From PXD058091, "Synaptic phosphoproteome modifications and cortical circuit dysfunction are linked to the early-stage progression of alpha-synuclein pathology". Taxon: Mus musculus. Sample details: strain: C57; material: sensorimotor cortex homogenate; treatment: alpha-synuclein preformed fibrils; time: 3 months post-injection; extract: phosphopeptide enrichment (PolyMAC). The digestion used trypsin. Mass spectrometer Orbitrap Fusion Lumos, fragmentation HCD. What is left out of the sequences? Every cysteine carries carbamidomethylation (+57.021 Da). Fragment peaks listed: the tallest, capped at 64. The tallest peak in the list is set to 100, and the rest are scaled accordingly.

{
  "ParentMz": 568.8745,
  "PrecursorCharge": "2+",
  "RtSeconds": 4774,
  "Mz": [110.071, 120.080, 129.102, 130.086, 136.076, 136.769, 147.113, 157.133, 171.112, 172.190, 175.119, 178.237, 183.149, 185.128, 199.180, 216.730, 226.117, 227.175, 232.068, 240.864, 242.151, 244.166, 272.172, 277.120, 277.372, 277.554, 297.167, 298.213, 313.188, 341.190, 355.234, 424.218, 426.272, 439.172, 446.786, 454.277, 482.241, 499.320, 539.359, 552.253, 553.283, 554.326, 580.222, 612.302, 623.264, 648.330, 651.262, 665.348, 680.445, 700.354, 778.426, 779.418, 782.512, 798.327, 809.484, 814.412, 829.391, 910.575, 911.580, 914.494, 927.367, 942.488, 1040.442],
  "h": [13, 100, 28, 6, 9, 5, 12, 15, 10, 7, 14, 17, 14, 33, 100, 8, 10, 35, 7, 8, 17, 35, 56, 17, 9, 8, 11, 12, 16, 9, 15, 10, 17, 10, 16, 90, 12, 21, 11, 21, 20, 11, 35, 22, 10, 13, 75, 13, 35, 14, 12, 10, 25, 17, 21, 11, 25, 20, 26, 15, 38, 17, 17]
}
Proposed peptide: ILQAIQLLPK (99%)
Calculated monoisotopic mass: 1135.7329 Da
Mass error: +1.4 ppm
Intensity explained: 23%
Bond coverage: 6 of 9
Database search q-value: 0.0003
Source protein: Ankyrin repeat and sterile alpha motif domain-containing protein 1B (Anks1b, Q8BIZ1)
Protein positions: 865-874
Organism: Mus musculus
Precursor neutral mass: 1135.734 Da
Order not fixed by the main ion series: Q6-L8
Peak annotations: 147.113 is y1+ | 244.166 is y2+ | 782.512 is y7+ | 910.575 is y8+ | 227.175 is b2+ | 355.234 is b3+ | 426.272 is b4+ | 539.359 is b5+ | 129.102 is y1-H2O+ | 130.086 is y1-NH3+ | 199.180 is a2+ | 313.188 is int(LQA)